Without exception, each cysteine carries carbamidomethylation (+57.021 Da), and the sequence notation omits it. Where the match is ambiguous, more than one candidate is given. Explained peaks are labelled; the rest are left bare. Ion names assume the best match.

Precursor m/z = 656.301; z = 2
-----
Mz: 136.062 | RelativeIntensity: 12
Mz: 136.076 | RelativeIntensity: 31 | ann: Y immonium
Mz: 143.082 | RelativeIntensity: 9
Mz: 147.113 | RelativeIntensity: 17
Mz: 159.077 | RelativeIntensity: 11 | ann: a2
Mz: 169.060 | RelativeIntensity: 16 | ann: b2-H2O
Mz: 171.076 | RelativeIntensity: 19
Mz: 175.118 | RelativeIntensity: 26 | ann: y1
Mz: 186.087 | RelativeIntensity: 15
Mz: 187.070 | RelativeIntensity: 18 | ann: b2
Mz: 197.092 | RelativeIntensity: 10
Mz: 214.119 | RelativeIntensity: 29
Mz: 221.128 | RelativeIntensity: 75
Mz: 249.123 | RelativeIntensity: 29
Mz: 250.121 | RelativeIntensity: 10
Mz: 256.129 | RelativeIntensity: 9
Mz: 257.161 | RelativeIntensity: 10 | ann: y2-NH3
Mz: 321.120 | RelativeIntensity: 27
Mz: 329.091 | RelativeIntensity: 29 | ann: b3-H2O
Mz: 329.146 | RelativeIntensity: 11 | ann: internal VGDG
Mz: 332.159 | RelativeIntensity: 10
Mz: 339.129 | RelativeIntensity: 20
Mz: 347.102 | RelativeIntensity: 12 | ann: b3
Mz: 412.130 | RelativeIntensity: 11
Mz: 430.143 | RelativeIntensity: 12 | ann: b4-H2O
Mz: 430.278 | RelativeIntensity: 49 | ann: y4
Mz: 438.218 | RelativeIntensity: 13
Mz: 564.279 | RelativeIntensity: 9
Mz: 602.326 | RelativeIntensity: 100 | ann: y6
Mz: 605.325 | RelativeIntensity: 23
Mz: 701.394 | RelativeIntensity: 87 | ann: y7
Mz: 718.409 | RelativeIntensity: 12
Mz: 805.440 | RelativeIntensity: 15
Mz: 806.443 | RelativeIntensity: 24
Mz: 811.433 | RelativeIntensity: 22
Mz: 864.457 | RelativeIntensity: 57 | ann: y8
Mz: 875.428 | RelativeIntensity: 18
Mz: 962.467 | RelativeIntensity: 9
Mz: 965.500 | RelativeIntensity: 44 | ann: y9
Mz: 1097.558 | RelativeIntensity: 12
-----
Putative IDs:
1) EGCTYVGDGVVR (99%)
Mods: only the fixed ones
Elemental formula: C54H86N16O20S
Monoisotopic mass: 1310.5925 Da
Explained intensity: 53%
Bonds covered: 7 of 11
Protein: 3-methylmercaptopropionyl-CoA dehydrogenase (Rmet_0385, Q1LRF5)
Residues: 64-75
Organism: Cupriavidus metallidurans
Observed mass: 1310.587 Da
Residues whose order the peaks leave open: E1-G2, G7-D8, G9-V11

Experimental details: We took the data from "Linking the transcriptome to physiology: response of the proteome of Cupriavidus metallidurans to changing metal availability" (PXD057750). organism=Cupriavidus metallidurans CH34. Conditions of this sample: medium: Tris-buffered mineral salt medium with sodium gluconate. Proteins were subjected to digestion with trypsin. The measurements used Orbitrap Exploris 480 as the mass spectrometer and HCD for fragmentation.